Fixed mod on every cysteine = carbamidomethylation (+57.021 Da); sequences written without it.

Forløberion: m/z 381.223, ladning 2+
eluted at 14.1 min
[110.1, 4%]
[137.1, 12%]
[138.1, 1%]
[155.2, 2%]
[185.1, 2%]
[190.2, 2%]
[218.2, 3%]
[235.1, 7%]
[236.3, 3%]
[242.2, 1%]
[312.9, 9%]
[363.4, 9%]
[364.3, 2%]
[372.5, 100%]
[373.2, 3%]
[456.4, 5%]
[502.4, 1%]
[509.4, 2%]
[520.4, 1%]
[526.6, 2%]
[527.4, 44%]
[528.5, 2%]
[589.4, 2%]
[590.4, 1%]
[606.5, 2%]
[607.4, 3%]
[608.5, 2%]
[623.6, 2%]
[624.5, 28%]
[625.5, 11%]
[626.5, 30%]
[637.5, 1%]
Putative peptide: HPTIASK[Label:13C(6)15N(2)] (0.99)
Share of listed intensity explained: 75% | Cleavages seen: 4 of 6 | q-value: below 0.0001 | Source protein: Phosphoribosylformylglycinamidine synthase subunit PurL (purL, A6QFS7) | Organism: Staphylococcus aureus | Precursor neutral mass: 760.431 Da | Stretches of unproven order: T3-A5
Peak assignments: 137.1 (y1-18), 155.2 (y1), 218.2 (b2-17), 235.1 (b2), 312.9 (y6^2+), 372.5 (prec-18^2+), 502.4 (b5-18), 509.4 (y5-18), 520.4 (b5), 527.4 (y5), 528.5 (y5 M+1), 589.4 (b6-18), 606.5 (y6-18), 624.5 (y6), 625.5 (y6 M+1)

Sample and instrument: The sample was prepared from Staphylococcus aureus subsp. aureus str. Newman. Proteins were subjected to digestion with trypsin. MS2 fragmentation method: CID. Fragment m/z values are accurate only to about 0.5.